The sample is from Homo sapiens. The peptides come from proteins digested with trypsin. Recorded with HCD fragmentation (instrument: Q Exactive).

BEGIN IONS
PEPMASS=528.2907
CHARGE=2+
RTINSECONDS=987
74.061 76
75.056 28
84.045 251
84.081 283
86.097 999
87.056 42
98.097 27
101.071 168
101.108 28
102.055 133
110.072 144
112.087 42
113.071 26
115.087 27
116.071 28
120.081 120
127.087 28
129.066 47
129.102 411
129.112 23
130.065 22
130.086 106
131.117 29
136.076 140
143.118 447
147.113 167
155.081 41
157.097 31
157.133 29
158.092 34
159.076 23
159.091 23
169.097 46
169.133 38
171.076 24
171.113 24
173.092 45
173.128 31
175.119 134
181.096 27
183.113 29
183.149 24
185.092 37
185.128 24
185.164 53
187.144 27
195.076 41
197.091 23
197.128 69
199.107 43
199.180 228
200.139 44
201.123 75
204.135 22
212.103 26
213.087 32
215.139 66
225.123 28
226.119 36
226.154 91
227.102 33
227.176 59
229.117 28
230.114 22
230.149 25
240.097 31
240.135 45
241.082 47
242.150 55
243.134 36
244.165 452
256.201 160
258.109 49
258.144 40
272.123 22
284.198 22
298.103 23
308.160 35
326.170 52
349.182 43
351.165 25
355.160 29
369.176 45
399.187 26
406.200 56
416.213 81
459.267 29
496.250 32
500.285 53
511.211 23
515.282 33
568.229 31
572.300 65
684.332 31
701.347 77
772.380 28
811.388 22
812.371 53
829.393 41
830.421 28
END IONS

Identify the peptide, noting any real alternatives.
ILQEGVD(cam)PK 90%

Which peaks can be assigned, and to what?
84.05 immonium E-H2O | 84.08 immonium K-NH3 | 86.10 immonium L/I | 101.07 immonium Q | 101.11 immonium K | 102.06 immonium E | 129.10 y1-H2O+ | 130.09 y1-NH3+ | 147.11 y1+ | 199.18 a2+ | 226.15 y2-H2O+ | 227.18 b2+ | 244.17 y2+ | 258.14 y4++ | 369.18 int(VD(cam)P) | 399.19 y3-NH3+ | 406.20 y7-H2O++ | 416.21 y3+ | 515.28 y4+ | 572.30 y5+ | 701.35 y6+ | 811.39 y7-H2O+ | 812.37 y7-NH3+

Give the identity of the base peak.
The m/z 86.097 peak is immonium L/I, meaning the immonium ion of leucine or isoleucine.

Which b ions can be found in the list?
b2.

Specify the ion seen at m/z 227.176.
The identity of the m/z 227.176 peak is b2+: the first 2 residues (IL), charge 1+.

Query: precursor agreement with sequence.
The m/z calculates to 528.2902, so the error is +0.9 ppm.